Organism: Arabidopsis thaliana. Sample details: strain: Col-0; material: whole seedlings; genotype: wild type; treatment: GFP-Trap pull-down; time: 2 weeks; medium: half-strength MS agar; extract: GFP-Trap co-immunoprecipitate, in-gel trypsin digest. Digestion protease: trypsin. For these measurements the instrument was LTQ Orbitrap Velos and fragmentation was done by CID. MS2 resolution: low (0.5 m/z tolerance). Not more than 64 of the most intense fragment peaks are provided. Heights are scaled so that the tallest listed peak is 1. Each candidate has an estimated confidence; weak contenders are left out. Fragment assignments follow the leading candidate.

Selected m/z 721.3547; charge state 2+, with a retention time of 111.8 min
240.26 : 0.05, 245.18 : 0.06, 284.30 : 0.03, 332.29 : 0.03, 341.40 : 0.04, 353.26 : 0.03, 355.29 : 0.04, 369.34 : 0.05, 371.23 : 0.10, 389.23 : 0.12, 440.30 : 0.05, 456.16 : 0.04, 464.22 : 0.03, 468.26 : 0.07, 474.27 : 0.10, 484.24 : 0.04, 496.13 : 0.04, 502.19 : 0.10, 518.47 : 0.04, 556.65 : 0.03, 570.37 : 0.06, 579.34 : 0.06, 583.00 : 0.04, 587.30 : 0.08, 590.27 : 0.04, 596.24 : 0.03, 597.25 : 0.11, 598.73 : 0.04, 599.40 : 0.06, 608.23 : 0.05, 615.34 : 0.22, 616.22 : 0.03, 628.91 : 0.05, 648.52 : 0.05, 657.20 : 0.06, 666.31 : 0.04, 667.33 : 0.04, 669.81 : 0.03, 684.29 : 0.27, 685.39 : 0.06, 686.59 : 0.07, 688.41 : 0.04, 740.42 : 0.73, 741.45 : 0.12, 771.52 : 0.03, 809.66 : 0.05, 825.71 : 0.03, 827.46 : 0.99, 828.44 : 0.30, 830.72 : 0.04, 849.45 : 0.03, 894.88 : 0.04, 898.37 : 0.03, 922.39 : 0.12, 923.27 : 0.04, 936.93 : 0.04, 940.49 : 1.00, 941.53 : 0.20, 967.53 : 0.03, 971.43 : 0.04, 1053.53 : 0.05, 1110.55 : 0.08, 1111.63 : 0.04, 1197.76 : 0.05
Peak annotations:
| m/z | ion |
|---|---|
| 332.29 | b3 |
| 389.23 | b4 |
| 474.27 | a5 |
| 484.24 | b5-H2O |
| 502.19 | b5 |
| 587.30 | a6 |
| 597.25 | b6-H2O |
| 599.40 | y11++ |
| 615.34 | b6 |
| 616.22 | b6 13C |
| 684.29 | b7-H2O |
| 685.39 | b7-H2O 13C |
| 740.42 | y6 |
| 741.45 | y6 13C |
| 827.46 | y7 |
| 828.44 | y7 13C |
| 940.49 | y8 |
| 941.53 | y8 13C |
| 1053.53 | y9 |
| 1110.55 | y10 |
| 1111.63 | y10 13C |
| 1197.76 | y11 |
Putative peptide: DESGILSPFSFSR, 99%
Modifications: none
Error: +4.4 ppm
Cleavages seen: 6 of 12
Residues the ladder does not order: D1-E2, P8-R13